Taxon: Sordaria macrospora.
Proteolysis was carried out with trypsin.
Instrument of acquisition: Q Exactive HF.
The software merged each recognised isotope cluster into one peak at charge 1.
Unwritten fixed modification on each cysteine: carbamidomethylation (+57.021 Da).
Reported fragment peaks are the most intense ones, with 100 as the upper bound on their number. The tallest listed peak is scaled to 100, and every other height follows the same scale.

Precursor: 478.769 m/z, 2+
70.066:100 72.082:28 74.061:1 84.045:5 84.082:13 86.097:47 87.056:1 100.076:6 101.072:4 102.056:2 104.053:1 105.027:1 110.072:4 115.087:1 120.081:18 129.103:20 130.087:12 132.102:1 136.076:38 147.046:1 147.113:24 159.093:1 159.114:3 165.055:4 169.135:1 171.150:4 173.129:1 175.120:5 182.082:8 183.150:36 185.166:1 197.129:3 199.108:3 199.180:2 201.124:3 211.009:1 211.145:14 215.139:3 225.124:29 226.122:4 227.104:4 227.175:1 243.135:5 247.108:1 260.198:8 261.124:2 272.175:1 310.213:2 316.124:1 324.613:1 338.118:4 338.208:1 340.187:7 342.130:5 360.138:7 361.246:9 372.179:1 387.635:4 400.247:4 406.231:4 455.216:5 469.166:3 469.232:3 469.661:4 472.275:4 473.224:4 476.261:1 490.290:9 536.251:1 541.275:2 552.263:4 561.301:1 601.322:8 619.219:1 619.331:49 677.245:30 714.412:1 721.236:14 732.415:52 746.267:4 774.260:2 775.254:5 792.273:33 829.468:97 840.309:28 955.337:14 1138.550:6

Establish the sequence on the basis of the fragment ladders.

Taking the precursor at m/z 478.769 with its charge of 2+, we get a neutral mass of 955.523 Da.

y ladder (C-terminus first), start = water + proton (19.018):
y1 147.113: +128.095 = K
y2 260.198: +113.085 = L/I
y3 361.246: +101.048 = T
y4 490.290: +129.044 = E
y5 619.331: +129.041 = E
y6 732.415: +113.084 = L/I
y7 829.468: +97.053 = P
From the last y ion to the whole peptide (MH+): 127.06 = V with the terminal +27.99

We read the b series from the N-terminus, starting from a proton (1.007):
b 225.124: +224.117 = an unresolved gap
b 338.208: +113.084 = L/I

Match = (fo)-VPLEETLK, mass (calc.) = 955.523 Da. Note that the steps do not separate L from I.

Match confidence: probable
Peaks accounted for:
mz,ion
70.066,imm. P
829.468,y7
732.415,y6
619.331,y5
86.097,imm. L/I
183.150,int(PL-CO)
225.124,b2
72.082,imm. V
147.113,y1
129.103,y1-H2O
211.145,int(PL)
84.082,imm. K-NH3
130.087,y1-NH3
361.246,y3
490.290,y4
601.322,y5-H2O
260.198,y2
340.187,int(PLE)
100.076,a1
84.045,imm. E-H2O
243.135,int(LE)
472.275,y4-H2O
473.224,int(LEET)
406.231,y7-H2O++
215.139,int(TL)
469.232,int(PLEE)
197.129,a2
102.056,imm. E
310.213,a3
74.061,imm. T
714.412,y6-H2O
338.208,b3
372.179,int(LEE)